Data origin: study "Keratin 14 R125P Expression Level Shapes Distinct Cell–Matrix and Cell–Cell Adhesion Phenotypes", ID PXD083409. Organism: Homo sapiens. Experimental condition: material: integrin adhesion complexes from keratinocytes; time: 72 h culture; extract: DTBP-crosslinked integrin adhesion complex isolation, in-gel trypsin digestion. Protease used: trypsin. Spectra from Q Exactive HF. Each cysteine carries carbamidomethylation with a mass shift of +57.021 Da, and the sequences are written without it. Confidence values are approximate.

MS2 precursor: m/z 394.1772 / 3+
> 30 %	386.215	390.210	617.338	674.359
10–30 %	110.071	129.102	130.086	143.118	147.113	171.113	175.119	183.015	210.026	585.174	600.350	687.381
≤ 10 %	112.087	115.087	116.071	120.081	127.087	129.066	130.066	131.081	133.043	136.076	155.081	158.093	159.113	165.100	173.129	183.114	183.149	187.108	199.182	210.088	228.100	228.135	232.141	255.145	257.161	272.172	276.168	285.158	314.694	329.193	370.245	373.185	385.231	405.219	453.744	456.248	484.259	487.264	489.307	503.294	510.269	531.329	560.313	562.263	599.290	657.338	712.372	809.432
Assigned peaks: 110.071 -> H immonium | 112.087 -> R-NH3 immonium | 133.043 -> C(cam) immonium | 158.093 -> y1-NH3 | 165.100 -> y3^2+ | 175.119 -> y1 | 232.141 -> y2 | 329.193 -> y3 | 386.215 -> y4 | 585.174 -> b5
Sequence: N[Deamidated]GDHCPLGPGR
Posterior probability: 95%
Close rivals: none close
Mods: deamidation on N1; Chemical formula: C47H73N17O17S; Monoisotopic mass: 1179.5091 Da; Mass error: +0.6 ppm; Bonds covered: 5 of 10; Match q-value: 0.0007; Source protein: Growth/differentiation factor 15 (GDF15, Q99988); Taxon: Homo sapiens; Observed mass: 1179.510 Da